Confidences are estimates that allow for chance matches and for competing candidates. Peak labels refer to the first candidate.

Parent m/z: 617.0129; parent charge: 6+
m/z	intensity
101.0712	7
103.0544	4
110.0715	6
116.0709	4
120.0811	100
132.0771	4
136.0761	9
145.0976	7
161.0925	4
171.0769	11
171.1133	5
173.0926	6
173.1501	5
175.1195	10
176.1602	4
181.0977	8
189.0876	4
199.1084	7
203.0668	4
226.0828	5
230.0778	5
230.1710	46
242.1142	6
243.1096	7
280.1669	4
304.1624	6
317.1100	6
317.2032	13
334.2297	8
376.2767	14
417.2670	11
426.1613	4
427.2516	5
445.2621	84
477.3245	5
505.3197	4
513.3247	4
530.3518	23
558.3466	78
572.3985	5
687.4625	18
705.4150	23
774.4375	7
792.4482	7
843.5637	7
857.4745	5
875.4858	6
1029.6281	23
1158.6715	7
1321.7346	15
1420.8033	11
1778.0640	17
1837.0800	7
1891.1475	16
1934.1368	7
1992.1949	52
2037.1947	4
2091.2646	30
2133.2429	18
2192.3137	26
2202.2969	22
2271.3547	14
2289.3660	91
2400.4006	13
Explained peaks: 376.2767 (y1), 477.3245 (y2), 687.4625 (y4), 843.5637 (y5), 1029.6281 (y7), 1158.6715 (y8), 1321.7346 (y9), 1420.8033 (y10), 1778.0640 (y11), 1891.1475 (y12), 1992.1949 (y13), 2091.2646 (y14), 2192.3137 (y15), 2289.3660 (y16), 317.2032 (b1), 445.2621 (b2), 558.3466 (b3), 705.4150 (b4), 792.4482 (b5), 572.3985 (y3-H2O), 2271.3547 (y16-H2O), 2400.4006 (y17-NH3), 427.2516 (b2-H2O), 774.4375 (b5-H2O), 875.4858 (b6-H2O), 417.2670 (a2), 530.3518 (a3), 145.0976 (internal TA-CO), 161.0925 (internal ST-CO), 171.0769 (internal ST-H2O), 171.1133 (internal PT-CO), 173.0926 (internal TA), 181.0977 (internal PT-H2O), 189.0876 (internal ST), 199.1084 (internal PT), 203.0668 (internal SD), 230.0778 (internal DN), 243.1096 (internal NQ), 317.1100 (internal SDN), 101.0712 (immonium Q), 120.0811 (immonium F), 136.0761 (immonium Y), 230.1710 (intact tag)
Candidates:
1) (+229.16)-SQIFSTASDNQPTVTIK(+229.16)VYEGERPLTK(+229.16) [99%]
Mods: a TMT 6/10/11-plex tag on the N-terminus, a TMT 6/10/11-plex tag on K17 and a TMT 6/10/11-plex tag on K27
Elemental formula: C156[13C]12H273N38[15N]3O51
Monoisotopic mass: 3696.0343 Da
Share of listed intensity explained: 86%
Protein match: Endoplasmic reticulum chaperone BiP (HSPA5, P11021)
Location: 448-474
Stretches of unproven order: T6-Q11, G21-E22, P24-L25

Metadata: The sample derives from Homo sapiens. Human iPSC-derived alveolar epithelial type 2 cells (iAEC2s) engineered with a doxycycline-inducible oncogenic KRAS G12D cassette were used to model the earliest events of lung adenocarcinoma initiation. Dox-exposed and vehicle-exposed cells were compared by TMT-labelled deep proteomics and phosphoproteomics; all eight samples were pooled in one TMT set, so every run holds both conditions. Experimental condition: strain: iPSC line with NKX2-1 GFP and SFTPC tdTomato reporters; material: iPSC-derived alveolar epithelial type 2 cells; genotype: doxycycline-inducible KRAS G12D in AAVS1; extract: whole proteome; tmt mix: doxycycline vs vehicle. The protease used was trypsin. Data acquired on Q Exactive HF-X. Note that fragments of known charge are reported as if singly charged.